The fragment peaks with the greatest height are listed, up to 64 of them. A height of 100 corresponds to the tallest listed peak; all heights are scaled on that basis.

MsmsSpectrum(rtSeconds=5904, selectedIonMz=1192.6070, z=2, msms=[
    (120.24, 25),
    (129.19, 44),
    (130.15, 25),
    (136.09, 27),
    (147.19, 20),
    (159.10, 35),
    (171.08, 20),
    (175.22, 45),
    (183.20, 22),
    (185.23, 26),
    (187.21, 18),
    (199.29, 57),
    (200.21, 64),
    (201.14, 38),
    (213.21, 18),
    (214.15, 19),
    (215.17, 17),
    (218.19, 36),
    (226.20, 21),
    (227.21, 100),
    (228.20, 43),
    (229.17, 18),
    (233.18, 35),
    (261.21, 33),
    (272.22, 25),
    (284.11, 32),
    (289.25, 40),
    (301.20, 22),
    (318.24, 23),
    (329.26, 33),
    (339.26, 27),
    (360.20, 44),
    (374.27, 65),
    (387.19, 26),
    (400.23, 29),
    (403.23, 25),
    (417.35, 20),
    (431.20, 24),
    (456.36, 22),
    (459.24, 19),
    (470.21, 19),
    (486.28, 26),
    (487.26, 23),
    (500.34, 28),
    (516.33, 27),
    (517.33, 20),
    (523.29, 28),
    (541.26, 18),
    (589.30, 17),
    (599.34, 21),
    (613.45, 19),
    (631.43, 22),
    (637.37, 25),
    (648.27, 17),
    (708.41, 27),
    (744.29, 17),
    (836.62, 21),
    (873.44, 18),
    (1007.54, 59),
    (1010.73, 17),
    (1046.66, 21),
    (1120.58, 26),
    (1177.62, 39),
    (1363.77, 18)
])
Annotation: 120.24: imm. F | 129.19: y1-H2O | 136.09: imm. Y | 147.19: y1 | 159.10: imm. W | 199.29: a2 | 200.21: y2-H2O | 218.19: y2 | 227.21: b2 | 272.22: y3-NH3 | 289.25: y3 | 360.20: y4 | 374.27: b3 | 516.33: a5 | 523.29: y5 | 589.30: y12^2 | 613.45: b6-H2O | 631.43: b6 | 637.37: y6 | 708.41: y7 | 1007.54: y10 | 1120.58: y11 | 1177.62: y12 | 1363.77: y13
Top candidate: IIFIGSVSGM[Oxidation]WGIGNQANYAAAK, confident, 99%
Monoisotopic mass: 2383.1995 Da
Error: -0.0 ppm
Share of listed intensity explained: 48%
Bond coverage: 14 of 22
Protein match: 3-oxoacyl-[acyl-carrier-protein] reductase MabA (mabA, P71534)
Protein positions: 143-165
Protein's organism: Mycolicibacterium smegmatis

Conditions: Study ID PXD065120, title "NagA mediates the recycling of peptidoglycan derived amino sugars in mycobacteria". The analysed material came from Mycolicibacterium smegmatis. The sample: material: whole cells; medium: Middlebrook 7H9; time: mid-exponential phase (OD600 0.8); genotype: wild type. Enzymatic digestion was performed using trypsin. Tandem mass spectra were obtained on Orbitrap Fusion. Low-resolution MS/MS; allow 0.5 m/z on fragment masses.